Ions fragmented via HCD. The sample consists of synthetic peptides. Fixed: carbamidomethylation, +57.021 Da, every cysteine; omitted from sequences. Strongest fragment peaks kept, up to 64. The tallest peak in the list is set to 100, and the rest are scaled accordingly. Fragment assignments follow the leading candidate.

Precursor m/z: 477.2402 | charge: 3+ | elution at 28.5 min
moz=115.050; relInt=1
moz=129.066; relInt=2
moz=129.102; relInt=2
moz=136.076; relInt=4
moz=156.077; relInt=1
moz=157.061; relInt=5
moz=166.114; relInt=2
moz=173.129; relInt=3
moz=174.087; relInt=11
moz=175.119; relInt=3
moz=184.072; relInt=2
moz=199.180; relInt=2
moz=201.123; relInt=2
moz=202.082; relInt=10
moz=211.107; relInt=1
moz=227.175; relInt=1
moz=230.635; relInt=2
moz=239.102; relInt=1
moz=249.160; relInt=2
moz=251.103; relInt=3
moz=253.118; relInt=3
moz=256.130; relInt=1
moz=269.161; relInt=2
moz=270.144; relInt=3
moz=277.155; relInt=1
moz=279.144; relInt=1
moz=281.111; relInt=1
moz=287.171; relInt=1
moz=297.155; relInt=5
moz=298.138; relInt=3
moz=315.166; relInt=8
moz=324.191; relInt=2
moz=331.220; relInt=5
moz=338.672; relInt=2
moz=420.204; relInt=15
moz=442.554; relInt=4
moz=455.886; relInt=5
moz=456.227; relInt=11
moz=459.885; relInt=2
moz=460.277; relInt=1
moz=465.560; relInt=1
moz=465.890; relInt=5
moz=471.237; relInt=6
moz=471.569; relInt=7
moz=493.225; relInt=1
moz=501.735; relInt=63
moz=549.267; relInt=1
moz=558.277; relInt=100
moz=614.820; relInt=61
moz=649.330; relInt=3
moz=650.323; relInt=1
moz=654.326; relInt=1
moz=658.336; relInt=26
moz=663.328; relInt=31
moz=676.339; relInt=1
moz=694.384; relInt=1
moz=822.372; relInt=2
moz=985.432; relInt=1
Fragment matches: 136.08: immonium Y; 166.11: y2++; 173.13: int(SL-CO); 174.09: a2; 175.12: y1; 184.07: b2-H2O; 199.18: int(LL-CO); 201.12: int(SL); 202.08: b2; 227.18: int(LL); 230.64: y3++; 249.16: int(LY-CO); 251.10: int(YS); 277.16: int(LY); 287.17: a3; 297.16: b3-H2O; 298.14: b3-NH3; 315.17: b3; 331.22: y2; 338.67: y5++; 420.20: y6++; 471.24: parent-H2O+++; 471.57: parent-NH3+++; 493.23: y7-NH3++; 501.74: y7++; 549.27: y8-H2O++; 558.28: y8++; 614.82: y9++; 649.33: y10-H2O++; 658.34: y10++; 676.34: y5; 822.37: y6-NH3; 985.43: y7-NH3
Assignment: NSLLYYSEERR
Conf.: 99%
Monoisotopic mass: 1428.6997 Da
Bonds covered: 9 of 10
Residues the ladder does not order: S7-E8